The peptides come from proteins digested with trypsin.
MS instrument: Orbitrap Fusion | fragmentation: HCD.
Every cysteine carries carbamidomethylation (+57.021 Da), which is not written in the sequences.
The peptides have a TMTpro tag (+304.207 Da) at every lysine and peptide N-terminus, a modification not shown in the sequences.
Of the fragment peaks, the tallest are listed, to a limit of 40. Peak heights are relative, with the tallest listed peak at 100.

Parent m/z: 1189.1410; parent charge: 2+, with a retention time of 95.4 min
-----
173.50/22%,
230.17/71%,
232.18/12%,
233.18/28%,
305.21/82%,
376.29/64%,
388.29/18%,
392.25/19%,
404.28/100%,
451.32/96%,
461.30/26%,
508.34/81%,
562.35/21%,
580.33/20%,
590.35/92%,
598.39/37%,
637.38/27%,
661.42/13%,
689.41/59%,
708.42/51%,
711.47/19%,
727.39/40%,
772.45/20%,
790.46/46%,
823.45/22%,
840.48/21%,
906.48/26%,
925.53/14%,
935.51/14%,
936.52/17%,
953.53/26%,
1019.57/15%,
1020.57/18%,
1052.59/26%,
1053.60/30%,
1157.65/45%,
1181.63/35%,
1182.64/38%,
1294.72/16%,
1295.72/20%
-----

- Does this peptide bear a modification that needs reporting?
  Yes. Modification(s): oxidation on M11.

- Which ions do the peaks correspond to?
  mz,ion
451.32,y1
508.34,y2
637.38,y3
708.42,y4
823.45,y5
404.28,b1
461.30,b2
590.35,b3
689.41,b4
790.46,b5
953.53,b6
1052.59,b7
1181.63,b8
1294.72,b9
906.48,y6-CH4SO
1019.57,y7-CH4SO
772.45,b5-H2O
935.51,b6-H2O
376.29,a1
562.35,a3
661.42,a4
925.53,a6
305.21,tag ion
1020.57,y7-CH4SO 13C
1053.60,b7 13C
1182.64,b8 13C
1295.72,b9 13C

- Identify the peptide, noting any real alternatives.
  VGEVTYVELLM[+15.9949]DAEGK
Match probability: 0.99

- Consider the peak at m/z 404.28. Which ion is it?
  m/z 404.28 is due to b1, that is, the first residue (V), charge 1+.

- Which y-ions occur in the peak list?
  y1, y2, y3, y4 and y5.

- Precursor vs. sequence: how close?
  m/z (calc) = 1189.1445; error = -2.9 ppm.